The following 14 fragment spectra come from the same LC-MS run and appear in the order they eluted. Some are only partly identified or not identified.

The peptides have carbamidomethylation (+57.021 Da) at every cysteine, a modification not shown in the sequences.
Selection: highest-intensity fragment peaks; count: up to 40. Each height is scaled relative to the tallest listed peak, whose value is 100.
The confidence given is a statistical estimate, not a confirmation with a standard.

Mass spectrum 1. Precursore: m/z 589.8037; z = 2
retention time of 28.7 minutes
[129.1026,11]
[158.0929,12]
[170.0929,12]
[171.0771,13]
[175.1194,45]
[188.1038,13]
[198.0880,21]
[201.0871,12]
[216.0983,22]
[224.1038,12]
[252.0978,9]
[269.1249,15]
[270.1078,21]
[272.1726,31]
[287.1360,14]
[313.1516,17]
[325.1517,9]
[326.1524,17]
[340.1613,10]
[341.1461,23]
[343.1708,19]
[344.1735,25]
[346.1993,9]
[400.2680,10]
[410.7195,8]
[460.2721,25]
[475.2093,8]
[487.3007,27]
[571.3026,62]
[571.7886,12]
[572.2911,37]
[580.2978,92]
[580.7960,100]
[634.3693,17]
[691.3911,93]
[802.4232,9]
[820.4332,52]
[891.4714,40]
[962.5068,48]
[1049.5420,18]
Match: QSAAEGFSKPR picked at isotope +1 [0.99]
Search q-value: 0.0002
From protein: beta-glucosidase (692627, Q86D78)
Location: 296-306
Neutral mass: 1177.593 Da (M+1 peak)
Fragment assignments:
175.12  y1
272.17  y2
400.27  y3
487.30  y4
634.37  y5
691.39  y6
346.20  y6++
820.43  y7
410.72  y7++
891.47  y8
962.51  y9
1049.54  y10
216.10  b2
287.14  b3
158.09  y1-NH3
802.42  y7-H2O
198.09  b2-H2O
269.12  b3-H2O
270.11  b3-NH3
340.16  b4-H2O
341.15  b4-NH3
188.10  a2
580.30  p-H2O++
580.80  p-NH3++
201.09  internal AE

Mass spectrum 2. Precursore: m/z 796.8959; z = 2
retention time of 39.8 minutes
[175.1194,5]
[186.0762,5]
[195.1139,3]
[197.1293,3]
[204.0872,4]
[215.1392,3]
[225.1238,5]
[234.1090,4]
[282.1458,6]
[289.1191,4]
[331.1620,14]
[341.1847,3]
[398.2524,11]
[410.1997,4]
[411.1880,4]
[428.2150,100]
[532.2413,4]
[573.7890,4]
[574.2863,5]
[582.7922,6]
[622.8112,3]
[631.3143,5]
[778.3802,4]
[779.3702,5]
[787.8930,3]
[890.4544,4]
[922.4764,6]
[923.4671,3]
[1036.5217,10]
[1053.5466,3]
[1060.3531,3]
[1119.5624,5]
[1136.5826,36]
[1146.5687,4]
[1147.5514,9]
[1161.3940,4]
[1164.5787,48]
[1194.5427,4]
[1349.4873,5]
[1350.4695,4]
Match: QLRPPGSGENQPPSQ picked at isotope +1 [0.90]
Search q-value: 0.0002
From protein: SGTA homodimerisation domain-containing protein (A0A8R2DLT3)
Location: 271-285
Neutral mass: 1591.777 Da (M+1 peak)
Fragment assignments:
234.11  y2
331.16  y3
428.22  y4
1194.54  y12
398.25  b3
922.48  b9
1036.52  b10
1164.58  b11
582.79  b11++
631.31  b12++
410.20  y4-H2O
411.19  y4-NH3
225.12  b2-NH3
1146.57  b11-H2O
1147.55  b11-NH3
573.79  b11-H2O++
622.81  b12-NH3++
1136.58  a11
195.11  internal PP
282.15  internal PPS
574.29  b11-H2O++ isotope

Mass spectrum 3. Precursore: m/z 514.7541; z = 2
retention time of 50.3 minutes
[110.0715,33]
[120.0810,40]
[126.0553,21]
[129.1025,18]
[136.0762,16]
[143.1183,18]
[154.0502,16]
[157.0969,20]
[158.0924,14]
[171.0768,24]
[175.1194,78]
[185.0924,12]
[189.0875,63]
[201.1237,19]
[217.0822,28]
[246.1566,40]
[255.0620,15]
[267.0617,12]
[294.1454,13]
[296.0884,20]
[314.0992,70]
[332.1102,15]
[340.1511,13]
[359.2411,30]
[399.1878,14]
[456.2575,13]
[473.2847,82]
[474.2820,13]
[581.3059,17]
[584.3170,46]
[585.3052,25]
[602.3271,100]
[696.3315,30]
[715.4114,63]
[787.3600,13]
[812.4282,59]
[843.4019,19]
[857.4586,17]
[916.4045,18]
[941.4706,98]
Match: SED(-h2o)IENLAR [0.90]
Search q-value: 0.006
Neutral mass: 1027.494 Da
Fragment assignments:
175.12  y1
246.16  y2
359.24  y3
473.28  y4
602.33  y5
715.41  y6
812.43  y7
941.47  y8
217.08  b2
314.10  b3
158.09  y1-NH3
456.26  y4-NH3
584.32  y5-H2O
585.31  y5-NH3
296.09  b3-H2O
189.09  a2
340.15  internal ED(-h2o)I

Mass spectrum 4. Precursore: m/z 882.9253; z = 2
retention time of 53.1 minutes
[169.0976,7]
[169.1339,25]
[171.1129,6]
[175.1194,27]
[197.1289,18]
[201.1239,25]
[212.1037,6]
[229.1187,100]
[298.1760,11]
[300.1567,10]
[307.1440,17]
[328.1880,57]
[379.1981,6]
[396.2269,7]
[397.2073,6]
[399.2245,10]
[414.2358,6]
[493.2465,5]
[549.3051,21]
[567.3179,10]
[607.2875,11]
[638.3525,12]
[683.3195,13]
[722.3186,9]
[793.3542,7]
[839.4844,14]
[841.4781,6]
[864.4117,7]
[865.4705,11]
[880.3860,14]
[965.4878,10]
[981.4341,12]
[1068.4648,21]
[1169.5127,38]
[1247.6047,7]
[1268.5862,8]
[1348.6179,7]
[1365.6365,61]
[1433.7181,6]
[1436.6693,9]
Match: VEVAPVTSTSADNSVCK picked at isotope +1 [0.90]
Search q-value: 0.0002
Neutral mass: 1763.836 Da (M+1 peak)
Fragment assignments:
307.14  y2
493.25  y4
607.29  y5
722.32  y6
793.35  y7
880.39  y8
981.43  y9
1068.46  y10
1169.51  y11
1268.59  y12
1365.64  y13
683.32  y13++
1436.67  y14
229.12  b2
328.19  b3
399.22  b4
1348.62  y13-NH3
201.12  a2
169.10  internal AP
169.13  internal PV-CO
171.11  internal VA
197.13  internal PV
298.18  internal PVT
300.16  internal EVA
397.21  internal EVAP

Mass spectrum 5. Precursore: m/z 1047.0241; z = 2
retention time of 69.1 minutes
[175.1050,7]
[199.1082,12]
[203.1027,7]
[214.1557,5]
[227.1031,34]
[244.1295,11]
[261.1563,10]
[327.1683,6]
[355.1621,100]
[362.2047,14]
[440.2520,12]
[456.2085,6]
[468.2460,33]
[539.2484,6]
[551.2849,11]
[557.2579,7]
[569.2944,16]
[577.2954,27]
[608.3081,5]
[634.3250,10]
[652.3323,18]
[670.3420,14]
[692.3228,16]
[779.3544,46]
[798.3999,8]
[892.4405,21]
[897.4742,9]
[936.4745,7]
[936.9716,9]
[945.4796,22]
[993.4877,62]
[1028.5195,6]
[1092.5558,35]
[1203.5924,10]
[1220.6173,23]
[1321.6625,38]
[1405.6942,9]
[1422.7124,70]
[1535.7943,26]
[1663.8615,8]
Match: TTPEQITTQVTLSDSQTNK picked at isotope +1 [0.99]
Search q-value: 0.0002
From protein: TOM1-like protein 2 (A0A8R2HSH0)
Location: 194-212
Neutral mass: 2092.034 Da (M+1 peak)
Fragment assignments:
261.16  y2
362.20  y3
577.30  y5
692.32  y6
779.35  y7
892.44  y8
993.49  y9
1092.56  y10
1220.62  y11
1321.66  y12
1422.71  y13
1535.79  y14
1663.86  y15
945.48  y17++
203.10  b2
557.26  b5
670.34  b6
244.13  y2-NH3
1203.59  y11-NH3
1405.69  y13-NH3
936.47  y17-H2O++
936.97  y17-NH3++
539.25  b5-H2O
652.33  b6-H2O
199.11  internal TP
227.10  internal PE
355.16  internal PEQ
456.21  internal TPEQ
468.25  internal PEQI
569.29  internal PEQIT

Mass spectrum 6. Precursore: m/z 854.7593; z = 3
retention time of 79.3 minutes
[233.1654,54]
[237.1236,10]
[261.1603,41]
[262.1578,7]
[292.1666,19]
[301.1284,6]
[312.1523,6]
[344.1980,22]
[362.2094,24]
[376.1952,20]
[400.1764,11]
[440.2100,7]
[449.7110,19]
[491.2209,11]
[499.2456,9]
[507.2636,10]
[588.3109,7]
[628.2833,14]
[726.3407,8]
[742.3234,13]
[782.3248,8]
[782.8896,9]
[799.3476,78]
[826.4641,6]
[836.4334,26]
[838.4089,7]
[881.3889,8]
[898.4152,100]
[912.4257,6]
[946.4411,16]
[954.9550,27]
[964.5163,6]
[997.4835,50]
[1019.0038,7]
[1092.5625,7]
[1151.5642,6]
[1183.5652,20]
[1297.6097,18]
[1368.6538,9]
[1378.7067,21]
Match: FLTYKPVDQTANWVVGNHDNSR picked at isotope +1 [0.99]
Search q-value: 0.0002
From protein: alpha-glucosidase (BmMal1, H9J0L9)
Location: 347-368
Neutral mass: 2561.256 Da (M+1 peak)
Fragment assignments:
376.20  y3
491.22  y4
628.28  y5
742.32  y6
799.35  y7
400.18  y7++
898.42  y8
449.71  y8++
997.48  y9
499.25  y9++
1183.57  y10
1297.61  y11
1368.65  y12
954.96  y17++
1019.00  y18++
261.16  b2
362.21  b3
964.52  b8
1378.71  b12
782.89  b13++
782.32  y7-NH3
881.39  y8-NH3
726.34  y13-H2O++
946.44  y17-NH3++
344.20  b3-H2O
507.26  b4-H2O
588.31  b10-H2O++
233.17  a2
292.17  internal YK
301.13  internal NW

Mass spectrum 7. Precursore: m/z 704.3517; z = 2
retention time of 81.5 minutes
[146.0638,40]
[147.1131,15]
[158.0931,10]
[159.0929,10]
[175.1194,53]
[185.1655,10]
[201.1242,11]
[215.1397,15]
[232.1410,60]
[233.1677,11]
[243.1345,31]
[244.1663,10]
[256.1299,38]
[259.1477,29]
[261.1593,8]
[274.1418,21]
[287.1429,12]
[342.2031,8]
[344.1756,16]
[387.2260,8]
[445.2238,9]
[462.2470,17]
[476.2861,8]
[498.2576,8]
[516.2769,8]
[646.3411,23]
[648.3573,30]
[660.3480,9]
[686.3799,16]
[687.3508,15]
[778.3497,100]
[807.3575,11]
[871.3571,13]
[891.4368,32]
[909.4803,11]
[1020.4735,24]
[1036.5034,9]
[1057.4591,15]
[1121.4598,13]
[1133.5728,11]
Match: SSVLELPYGNDGR picked at isotope +1 [0.99]
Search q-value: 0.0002
From protein: Serpin-7 (100272173, C0J8F8)
Location: 237-249
Neutral mass: 1406.689 Da (M+1 peak)
Fragment assignments:
175.12  y1
232.14  y2
778.35  y7
891.44  y8
1020.47  y9
1133.57  y10
274.14  b3
387.23  b4
158.09  y1-NH3
256.13  b3-H2O
498.26  b5-H2O
215.14  internal LE-CO
243.13  internal LE
342.20  internal VLE

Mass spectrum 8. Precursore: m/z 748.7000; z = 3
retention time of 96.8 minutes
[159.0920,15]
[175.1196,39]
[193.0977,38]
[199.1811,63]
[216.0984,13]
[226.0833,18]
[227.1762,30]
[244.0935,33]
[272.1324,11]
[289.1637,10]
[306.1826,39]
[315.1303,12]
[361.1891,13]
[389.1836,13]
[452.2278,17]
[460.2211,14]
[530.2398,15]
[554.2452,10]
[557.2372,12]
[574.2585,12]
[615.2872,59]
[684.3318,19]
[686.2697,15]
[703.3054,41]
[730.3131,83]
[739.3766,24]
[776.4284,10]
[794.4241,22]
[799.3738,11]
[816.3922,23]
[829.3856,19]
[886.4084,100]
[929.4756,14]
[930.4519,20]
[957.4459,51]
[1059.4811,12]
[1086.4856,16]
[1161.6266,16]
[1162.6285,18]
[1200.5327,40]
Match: ILPSGFANEINEAGVDYYNR picked at isotope +2 [0.98]
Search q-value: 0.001
From protein: Cytosolic beta-glucosidase (A0A8R2R4L7)
Location: 105-124
Neutral mass: 2243.078 Da (M+2 peak)
Fragment assignments:
175.12  y1
289.16  y2
452.23  y3
615.29  y4
730.31  y5
829.39  y6
886.41  y7
957.45  y8
1086.49  y9
1200.53  y10
227.18  b2
929.48  b9
199.18  a2
216.10  internal NE-CO
226.08  internal NE-H2O
244.09  internal NE
315.13  internal ANE
389.18  internal PSGF
460.22  internal PSGFA

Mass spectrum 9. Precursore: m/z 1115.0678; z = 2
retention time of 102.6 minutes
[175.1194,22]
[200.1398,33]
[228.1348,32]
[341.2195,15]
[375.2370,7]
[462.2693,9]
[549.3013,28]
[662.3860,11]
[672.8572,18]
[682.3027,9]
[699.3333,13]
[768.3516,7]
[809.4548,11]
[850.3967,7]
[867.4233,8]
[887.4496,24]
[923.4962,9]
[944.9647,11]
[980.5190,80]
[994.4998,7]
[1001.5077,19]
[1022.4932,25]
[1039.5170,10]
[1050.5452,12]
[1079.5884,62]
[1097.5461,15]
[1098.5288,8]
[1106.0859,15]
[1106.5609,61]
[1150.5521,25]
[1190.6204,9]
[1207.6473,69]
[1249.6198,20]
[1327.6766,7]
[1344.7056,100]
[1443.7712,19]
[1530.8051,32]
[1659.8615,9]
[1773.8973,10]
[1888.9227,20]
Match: NLLDNESVHQVGNFISSSLR [0.75]
Neutral mass: 2228.121 Da
Fragment assignments:
175.12  y1
375.24  y3
462.27  y4
549.30  y5
662.39  y6
809.45  y7
923.50  y8
980.52  y9
1079.59  y10
1207.65  y11
1344.71  y12
672.86  y12++
1443.77  y13
1530.81  y14
1659.86  y15
1773.90  y16
887.45  y16++
1888.92  y17
944.96  y17++
1001.51  y18++
228.13  b2
341.22  b3
699.33  b6
1022.49  b9
1150.55  b10
1249.62  b11
1190.62  y11-NH3
1327.68  y12-NH3
682.30  b6-NH3
768.35  b7-H2O
867.42  b8-H2O
200.14  a2
994.50  a9
1106.56  p-NH3++

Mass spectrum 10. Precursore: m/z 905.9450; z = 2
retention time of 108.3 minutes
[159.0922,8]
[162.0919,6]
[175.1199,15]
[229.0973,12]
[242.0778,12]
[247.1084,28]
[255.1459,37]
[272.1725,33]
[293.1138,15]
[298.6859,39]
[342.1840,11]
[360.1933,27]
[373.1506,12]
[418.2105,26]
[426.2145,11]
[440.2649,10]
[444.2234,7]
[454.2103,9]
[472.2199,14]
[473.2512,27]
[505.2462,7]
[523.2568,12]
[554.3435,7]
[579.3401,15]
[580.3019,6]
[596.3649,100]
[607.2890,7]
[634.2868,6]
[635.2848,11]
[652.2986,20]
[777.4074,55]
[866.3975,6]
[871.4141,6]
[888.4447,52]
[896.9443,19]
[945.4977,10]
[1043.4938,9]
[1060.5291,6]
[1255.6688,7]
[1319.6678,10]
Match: (ac)-FGLYEVDFSDPARPR [0.85]
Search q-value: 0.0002
Neutral mass: 1809.875 Da
Fragment assignments:
175.12  y1
272.17  y2
596.36  y5
945.50  y8
473.25  y8++
1060.53  y9
580.30  y10++
247.11  b2
360.19  b3
523.26  b4
652.30  b5
866.40  b7
255.15  y2-NH3
579.34  y5-NH3
1043.49  y9-NH3
229.10  b2-H2O
342.18  b3-H2O
505.25  b4-H2O
634.29  b5-H2O
162.09  a1
896.94  p-H2O++
293.11  internal YE

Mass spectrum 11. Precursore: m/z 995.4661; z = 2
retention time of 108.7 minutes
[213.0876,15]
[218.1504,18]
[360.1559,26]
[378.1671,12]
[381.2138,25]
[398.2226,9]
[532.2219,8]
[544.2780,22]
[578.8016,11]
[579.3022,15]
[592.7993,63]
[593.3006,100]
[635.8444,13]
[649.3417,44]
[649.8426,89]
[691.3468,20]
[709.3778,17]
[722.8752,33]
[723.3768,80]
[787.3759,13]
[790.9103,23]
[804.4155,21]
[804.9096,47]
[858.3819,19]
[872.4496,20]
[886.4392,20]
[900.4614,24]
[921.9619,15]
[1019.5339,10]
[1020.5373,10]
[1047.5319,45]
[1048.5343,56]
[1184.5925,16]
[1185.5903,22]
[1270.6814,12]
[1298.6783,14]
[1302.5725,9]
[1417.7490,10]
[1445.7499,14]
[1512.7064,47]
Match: ETFVPLTDIDYPYMRE picked at isotope +1 [0.80]
Neutral mass: 1988.918 Da (M+1 peak)
Fragment assignments:
858.38  y6
1302.57  y10
1512.71  y12
378.17  b3
213.09  b2-H2O
360.16  b3-H2O

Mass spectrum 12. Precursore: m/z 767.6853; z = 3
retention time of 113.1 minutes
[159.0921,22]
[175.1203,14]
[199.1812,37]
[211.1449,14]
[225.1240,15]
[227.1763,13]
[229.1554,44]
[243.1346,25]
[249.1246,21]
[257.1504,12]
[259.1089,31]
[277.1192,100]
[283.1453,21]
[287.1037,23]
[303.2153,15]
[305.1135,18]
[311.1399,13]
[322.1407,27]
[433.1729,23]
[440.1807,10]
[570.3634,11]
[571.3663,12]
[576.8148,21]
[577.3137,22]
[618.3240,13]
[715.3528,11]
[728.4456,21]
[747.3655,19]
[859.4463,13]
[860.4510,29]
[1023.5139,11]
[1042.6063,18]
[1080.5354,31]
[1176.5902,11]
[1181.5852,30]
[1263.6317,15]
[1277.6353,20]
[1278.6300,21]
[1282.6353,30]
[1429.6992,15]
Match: (ac)-DFQYFEFTTGYLEEADRK [0.85]
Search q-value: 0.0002
Neutral mass: 2300.034 Da
Fragment assignments:
303.22  y2
618.32  y5
747.37  y6
860.45  y7
1023.51  y8
1080.54  y9
1181.59  y10
1282.64  y11
1429.70  y12
715.35  y12++
305.11  b2
433.17  b3
287.10  b2-H2O
277.12  a2
225.12  internal LE-H2O
243.13  internal LE
249.12  internal FT
283.15  internal YF-CO
311.14  internal YF
322.14  internal TGY
440.18  internal YFE

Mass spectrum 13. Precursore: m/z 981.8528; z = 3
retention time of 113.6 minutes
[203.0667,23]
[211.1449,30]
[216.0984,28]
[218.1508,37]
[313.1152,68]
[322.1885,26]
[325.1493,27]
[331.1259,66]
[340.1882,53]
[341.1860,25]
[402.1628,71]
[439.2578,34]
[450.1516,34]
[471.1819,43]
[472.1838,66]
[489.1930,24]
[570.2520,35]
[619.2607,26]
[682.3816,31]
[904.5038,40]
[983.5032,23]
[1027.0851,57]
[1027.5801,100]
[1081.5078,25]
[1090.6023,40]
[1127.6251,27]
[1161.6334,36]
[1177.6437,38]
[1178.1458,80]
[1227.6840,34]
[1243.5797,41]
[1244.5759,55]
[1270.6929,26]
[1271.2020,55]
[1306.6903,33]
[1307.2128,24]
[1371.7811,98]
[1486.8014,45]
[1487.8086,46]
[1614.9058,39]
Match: DSQASVTAEPLEVKDPLASVTTELLEAK picked at isotope +2 [0.90]
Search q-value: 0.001
From protein: PPM-type phosphatase domain-containing protein (A0A8R2LXC6)
Location: 1401-1428
Neutral mass: 2942.537 Da (M+2 peak)
Fragment assignments:
218.15  y2
904.50  y8
1090.60  y10
1161.63  y11
1371.78  y13
1486.80  y14
1614.91  y15
1027.09  y19++
1177.64  y22++
1270.69  y24++
203.07  b2
331.13  b3
402.16  b4
489.19  b5
313.12  b3-H2O
471.18  b5-H2O
570.25  b6-H2O
1081.51  b11-H2O
211.14  internal PL
216.10  internal SQ
340.19  internal EPL
341.19  internal KDP
439.26  internal PLEV
682.38  internal PLEVKD
1027.58  y19++ isotope
1178.15  y22++ isotope
1271.20  y24++ isotope
1487.81  y14 isotope

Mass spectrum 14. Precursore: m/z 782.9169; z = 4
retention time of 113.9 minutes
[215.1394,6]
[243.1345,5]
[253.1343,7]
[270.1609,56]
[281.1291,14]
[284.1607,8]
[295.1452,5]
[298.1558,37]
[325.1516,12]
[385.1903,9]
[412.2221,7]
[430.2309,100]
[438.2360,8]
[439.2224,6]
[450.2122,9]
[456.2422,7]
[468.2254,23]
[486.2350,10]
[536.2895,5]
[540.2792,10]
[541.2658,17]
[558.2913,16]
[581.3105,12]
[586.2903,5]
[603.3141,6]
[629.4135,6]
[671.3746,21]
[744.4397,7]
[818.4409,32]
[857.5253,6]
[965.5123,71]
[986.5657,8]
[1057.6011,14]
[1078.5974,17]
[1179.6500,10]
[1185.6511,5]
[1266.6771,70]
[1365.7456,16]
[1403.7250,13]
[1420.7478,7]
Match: VVLEEFQGHLQTLFDWQAELDKLNVR picked at isotope +1 [0.60]
Neutral mass: 3127.638 Da (M+1 peak)
Fragment assignments:
629.41  y5
744.44  y6
857.53  y7
986.57  y8
1057.60  y9
1185.65  y10

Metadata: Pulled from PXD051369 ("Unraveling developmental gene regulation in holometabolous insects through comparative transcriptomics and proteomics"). Species of origin: Bombyx mori. Developmental time course of the silkworm Bombyx mori covering egg, larval, pupal and adult stages, profiled by paired proteomics and 3' RNA-seq from the same whole-animal samples. Five pooled replicates per timepoint were measured by label-free single-shot proteomics to characterise stage-specific protein dynamics and compare them with transcripts and with Drosophila melanogaster. Recorded for this sample: material: whole animal; time: pupa, day 3 post-pupation; stage: pupa. The proteins had been digested by trypsin. Acquired on Orbitrap Exploris 480 with HCD.